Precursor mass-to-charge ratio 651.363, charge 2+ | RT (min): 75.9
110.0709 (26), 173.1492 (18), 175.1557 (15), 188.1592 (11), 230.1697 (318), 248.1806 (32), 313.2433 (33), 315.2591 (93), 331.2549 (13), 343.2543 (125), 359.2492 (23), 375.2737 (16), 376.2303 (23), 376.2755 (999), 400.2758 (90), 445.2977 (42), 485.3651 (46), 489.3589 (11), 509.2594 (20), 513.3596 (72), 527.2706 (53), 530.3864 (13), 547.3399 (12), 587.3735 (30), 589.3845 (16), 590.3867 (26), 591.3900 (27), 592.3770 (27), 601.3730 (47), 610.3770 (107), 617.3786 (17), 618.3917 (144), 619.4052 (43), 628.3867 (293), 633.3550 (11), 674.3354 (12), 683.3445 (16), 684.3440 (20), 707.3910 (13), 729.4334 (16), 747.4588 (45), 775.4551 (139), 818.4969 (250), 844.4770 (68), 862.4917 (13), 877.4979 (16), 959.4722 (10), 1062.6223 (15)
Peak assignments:
- y1, 376.2755
- y2, 527.2706
- y3, 674.3354
- y6, 959.4722
- b1, 343.2543
- b2, 400.2758
- b3, 513.3596
- b4, 628.3867
- b5, 775.4551
- y1-NH3, 359.2492
- y2-H2O, 509.2594
- b4-H2O, 610.3770
- a1, 315.2591
- a3, 485.3651
- a5, 747.4588
- cleaved tag, 230.1697
Peptide: (tmt)-IGLDFC(triox)K(tmt), highly likely
Chemical formula: C52[13C]8H98N10[15N]2O17S
Theoretical neutral mass: 1300.7103 Da
Matched intensity: 69%
Bonds covered: 6 of 6
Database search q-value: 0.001
Observed mass: 1300.711 Da

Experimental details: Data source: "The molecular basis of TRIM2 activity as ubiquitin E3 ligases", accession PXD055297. Species listed for the study: Homo sapiens and Mus musculus. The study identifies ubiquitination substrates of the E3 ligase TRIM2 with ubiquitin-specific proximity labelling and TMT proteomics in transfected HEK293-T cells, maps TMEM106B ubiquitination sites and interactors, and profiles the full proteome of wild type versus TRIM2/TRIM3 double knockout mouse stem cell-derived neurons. Recorded for this sample: method: TMT isobaric labelling, high pH reversed-phase fractionation, nanoLC-MS/MS DDA; fraction: fraction 3. Peptides were produced with trypsin as the protease. Fragmentation by HCD.